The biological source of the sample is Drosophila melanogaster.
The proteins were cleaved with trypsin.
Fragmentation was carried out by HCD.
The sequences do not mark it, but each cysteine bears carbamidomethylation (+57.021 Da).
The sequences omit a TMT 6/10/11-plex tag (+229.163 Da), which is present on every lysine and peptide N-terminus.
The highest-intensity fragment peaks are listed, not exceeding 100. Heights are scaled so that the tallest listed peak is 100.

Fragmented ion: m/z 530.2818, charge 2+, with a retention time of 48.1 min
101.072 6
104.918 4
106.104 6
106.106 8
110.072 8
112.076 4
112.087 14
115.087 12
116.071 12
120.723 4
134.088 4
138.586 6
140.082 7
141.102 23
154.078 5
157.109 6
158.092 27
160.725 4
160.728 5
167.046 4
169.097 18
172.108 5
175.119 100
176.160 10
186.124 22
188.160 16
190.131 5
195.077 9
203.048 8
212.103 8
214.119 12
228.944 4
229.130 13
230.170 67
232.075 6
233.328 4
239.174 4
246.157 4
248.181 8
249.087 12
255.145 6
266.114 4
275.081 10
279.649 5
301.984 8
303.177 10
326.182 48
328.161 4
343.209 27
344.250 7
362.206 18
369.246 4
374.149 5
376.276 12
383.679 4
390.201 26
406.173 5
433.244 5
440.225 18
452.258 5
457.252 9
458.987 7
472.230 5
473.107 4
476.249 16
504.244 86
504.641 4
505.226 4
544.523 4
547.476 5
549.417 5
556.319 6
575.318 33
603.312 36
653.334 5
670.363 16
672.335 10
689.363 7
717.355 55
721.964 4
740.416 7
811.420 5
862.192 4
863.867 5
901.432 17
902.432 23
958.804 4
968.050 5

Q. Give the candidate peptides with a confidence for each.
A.
1. CNVNPAR: 99%

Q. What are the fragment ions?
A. 175.119 [y1], 246.157 [y2], 343.209 [y3], 457.252 [y4], 229.130 [y4^2], 556.319 [y5], 670.363 [y6], 390.201 [b1], 504.244 [b2], 603.312 [b3], 717.355 [b4], 157.109 [y1-H2O], 158.092 [y1-NH3], 326.182 [y3-NH3], 440.225 [y4-NH3], 653.334 [y6-NH3], 362.206 [a1], 476.249 [a2], 575.318 [a3], 689.363 [a4], 141.102 [internal-PA-CO], 169.097 [internal-PA], 186.124 [internal-NV-CO], 212.103 [internal-NP], 214.119 [internal-NV], 328.161 [internal-NVN], 112.087 [R-NH3 immonium], 230.170 [tag ion]